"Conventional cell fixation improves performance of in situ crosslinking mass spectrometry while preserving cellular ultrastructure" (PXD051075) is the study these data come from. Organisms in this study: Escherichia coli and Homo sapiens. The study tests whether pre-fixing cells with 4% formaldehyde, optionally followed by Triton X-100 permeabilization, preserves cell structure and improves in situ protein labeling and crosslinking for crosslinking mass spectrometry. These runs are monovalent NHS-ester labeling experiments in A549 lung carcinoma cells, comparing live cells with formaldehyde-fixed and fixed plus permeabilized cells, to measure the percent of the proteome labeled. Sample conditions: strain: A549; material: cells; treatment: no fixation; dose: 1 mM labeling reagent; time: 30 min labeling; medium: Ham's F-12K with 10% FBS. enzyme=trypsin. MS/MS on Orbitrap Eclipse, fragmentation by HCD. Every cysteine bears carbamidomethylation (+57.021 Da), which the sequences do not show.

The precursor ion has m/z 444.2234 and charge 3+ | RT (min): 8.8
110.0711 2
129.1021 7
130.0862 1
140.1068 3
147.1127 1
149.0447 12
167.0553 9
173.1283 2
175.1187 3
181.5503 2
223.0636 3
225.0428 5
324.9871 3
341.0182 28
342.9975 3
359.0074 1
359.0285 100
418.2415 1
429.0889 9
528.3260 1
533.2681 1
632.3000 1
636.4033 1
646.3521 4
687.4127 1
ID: K(prop)CNTDQAGRPK
Probability correct: 40%
Alternative assignments: none found
Matched peaks:
  129.10 y1-18
  130.09 y1-17
  147.11 y1
  528.33 y5